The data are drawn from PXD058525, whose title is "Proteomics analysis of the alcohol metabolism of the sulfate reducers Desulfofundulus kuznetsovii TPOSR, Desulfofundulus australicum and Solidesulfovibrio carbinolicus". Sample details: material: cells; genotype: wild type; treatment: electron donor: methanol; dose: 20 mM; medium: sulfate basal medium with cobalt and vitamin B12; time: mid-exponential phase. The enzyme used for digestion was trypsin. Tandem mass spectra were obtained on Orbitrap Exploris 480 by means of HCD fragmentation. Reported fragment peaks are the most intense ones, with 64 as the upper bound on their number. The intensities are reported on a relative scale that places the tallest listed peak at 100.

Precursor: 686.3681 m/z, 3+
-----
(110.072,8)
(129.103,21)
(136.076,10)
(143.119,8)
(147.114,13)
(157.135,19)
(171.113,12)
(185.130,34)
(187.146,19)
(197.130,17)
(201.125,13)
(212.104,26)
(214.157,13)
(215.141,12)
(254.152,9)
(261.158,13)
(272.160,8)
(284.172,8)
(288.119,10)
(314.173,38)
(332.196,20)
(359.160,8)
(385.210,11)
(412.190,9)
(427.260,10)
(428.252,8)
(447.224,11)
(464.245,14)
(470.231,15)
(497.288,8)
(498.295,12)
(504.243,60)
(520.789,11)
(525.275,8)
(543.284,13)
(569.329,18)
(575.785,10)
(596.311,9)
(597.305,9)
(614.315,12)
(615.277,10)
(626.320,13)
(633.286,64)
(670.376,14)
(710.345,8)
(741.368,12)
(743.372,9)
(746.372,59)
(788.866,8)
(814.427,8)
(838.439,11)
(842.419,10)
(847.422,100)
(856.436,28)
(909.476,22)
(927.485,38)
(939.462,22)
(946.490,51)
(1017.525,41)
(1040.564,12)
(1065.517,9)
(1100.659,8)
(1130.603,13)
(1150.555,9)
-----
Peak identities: 847.422 is y8, 633.286 is y6, 504.243 is y5, 746.372 is y7, 946.490 is y9, 1017.525 is y10, 927.485 is b10, 314.173 is b3, 185.130 is b2, 856.436 is b9, 909.476 is b10-H2O, 129.103 is y1-H2O, 332.196 is y3, 187.146 is internal TL-CO, 157.135 is a2, 569.329 is b6, 197.130 is internal TL-H2O, 670.376 is b7, 147.114 is y1, 261.158 is y2, 201.125 is internal VT, 1130.603 is y11, 215.141 is internal TL, 1040.564 is b11, 171.113 is internal AV, 498.295 is b5, 447.224 is y4, 838.439 is b9-H2O, 385.210 is internal AELA, 615.277 is y6-H2O, 427.260 is b4, 288.119 is internal TAD, 254.152 is internal AVT-H2O, 143.119 is internal AV-CO, 359.160 is internal ATAD, 272.160 is internal AVT
Candidate: LAELAATADALAVTLEGDANK
Match confidence: 99%
Also possible: none
Modified residues: none | Mass error: +6.6 ppm | Cleavages seen: 18 of 20 | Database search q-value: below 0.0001 | Protein match: Uncharacterized protein (C3Y92_18260, A0A4P6HQT2) | Residues: 99-119 | Stretches of unproven order: L1-A2, A8-D9